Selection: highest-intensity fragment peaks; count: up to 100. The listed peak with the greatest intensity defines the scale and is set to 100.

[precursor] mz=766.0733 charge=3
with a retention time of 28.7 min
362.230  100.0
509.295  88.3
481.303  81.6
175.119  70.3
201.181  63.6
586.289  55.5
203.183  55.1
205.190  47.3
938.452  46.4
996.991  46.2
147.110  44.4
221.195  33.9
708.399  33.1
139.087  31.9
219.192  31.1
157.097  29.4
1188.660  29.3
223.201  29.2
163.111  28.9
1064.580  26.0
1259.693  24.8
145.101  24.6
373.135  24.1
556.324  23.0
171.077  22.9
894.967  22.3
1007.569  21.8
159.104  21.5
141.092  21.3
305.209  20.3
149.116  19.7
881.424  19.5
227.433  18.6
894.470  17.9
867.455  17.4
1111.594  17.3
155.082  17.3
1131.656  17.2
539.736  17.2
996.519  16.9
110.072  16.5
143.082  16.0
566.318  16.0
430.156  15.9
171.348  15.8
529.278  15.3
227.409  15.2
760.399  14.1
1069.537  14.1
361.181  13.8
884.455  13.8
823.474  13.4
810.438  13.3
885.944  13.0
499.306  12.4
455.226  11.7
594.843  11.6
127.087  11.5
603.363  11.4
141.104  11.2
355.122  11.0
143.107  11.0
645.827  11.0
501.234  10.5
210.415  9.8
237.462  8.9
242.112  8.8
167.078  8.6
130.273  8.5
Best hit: (itraq8)-GFP(ox)GSDGVAGP(ox)K(itraq8)GPAGER (prob. 0.70)
Precursor neutral mass: 2295.198 Da
What each peak is: 362.230 is b1; 509.295 is b2; 481.303 is a2; 175.119 is y1; 586.289 is y6; 938.452 is b7; 708.399 is y12 2+; 1188.660 is y9; 1259.693 is y10; 373.135 is int P(ox)GSD; 894.967 is y16 2+ M+1; 305.209 is cleaved tag; 881.424 is b6; 894.470 is y16 2+; 1131.656 is y8; 566.318 is y8 2+; 430.156 is int P(ox)GSDG; 529.278 is y5; 760.399 is precursor-NH3 3+; 361.181 is y3; 885.944 is y16-NH3 2+; 594.843 is y9 2+; 242.112 is int AGP(ox)

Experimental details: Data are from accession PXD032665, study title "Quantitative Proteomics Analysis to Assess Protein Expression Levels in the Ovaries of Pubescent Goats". Sample origin: Capra hircus. Sample conditions: strain: Anhui white goat; material: ovary; itraq mix: prepubertal and pubertal ovaries. Peptides were produced with trypsin as the protease. The peptides were measured on Q Exactive HF.